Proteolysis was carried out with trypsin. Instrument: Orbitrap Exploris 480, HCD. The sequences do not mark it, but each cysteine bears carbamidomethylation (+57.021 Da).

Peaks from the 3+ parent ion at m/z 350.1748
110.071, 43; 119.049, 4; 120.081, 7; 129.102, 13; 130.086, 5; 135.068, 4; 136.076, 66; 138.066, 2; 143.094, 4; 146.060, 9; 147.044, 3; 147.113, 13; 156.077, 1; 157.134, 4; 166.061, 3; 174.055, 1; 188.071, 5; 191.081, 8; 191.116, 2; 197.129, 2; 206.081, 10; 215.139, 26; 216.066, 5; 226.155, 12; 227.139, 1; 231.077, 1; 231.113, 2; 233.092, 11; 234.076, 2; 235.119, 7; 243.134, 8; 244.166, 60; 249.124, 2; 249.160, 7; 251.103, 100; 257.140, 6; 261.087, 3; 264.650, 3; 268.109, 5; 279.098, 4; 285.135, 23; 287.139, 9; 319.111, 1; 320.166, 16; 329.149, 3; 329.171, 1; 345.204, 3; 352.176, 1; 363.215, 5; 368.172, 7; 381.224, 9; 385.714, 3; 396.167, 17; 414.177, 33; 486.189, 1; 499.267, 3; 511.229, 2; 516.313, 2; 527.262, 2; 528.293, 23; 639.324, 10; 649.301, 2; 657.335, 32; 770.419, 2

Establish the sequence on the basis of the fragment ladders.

At charge 3+, a precursor m/z of 350.1748 gives a neutral mass of 1047.503 Da.

In the y series, reading runs from the C-terminus and begins at water plus a proton (19.018):
y1 147.113: +128.095 = K
y2 244.166: +97.053 = P
y3 381.224: +137.058 = H
y4 528.293: +147.069 = F
y5 657.335: +129.042 = E
y6 770.419: +113.084 = L/I
The last y ion falls 278.09 short of MH+, which corresponds to possibly D + Y, or F + M, or M + M(+15.99)

These singly charged ions give only part of the sequence: <278.09>LEFHPK. I and L are not distinguished.

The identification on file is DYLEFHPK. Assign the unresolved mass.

Gap 278.09 -> DY (278.090)
The whole peptide comes to 1047.503 Da, against 1047.503 measured.

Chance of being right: 99%
Peak identities: 110.071 is imm H; 120.081 is imm F; 129.102 is y1-H2O; 130.086 is y1-NH3; 136.076 is imm Y; 147.113 is y1; 191.116 is y3++; 215.139 is internal LE-CO; 226.155 is y2-H2O; 227.139 is y2-NH3; 235.119 is internal HP; 243.134 is internal LE; 244.166 is y2; 251.103 is a2; 257.140 is internal FH-CO; 261.087 is b2-H2O; 264.650 is y4++; 279.098 is b2; 285.135 is internal FH; 320.166 is y5-H2O++; 329.171 is y5++; 363.215 is y3-H2O; 381.224 is y3; 385.714 is y6++; 396.167 is internal EFH-H2O; 414.177 is internal EFH; 511.229 is internal EFHP; 527.262 is internal LEFH; 528.293 is y4; 639.324 is y5-H2O; 657.335 is y5; 770.419 is y6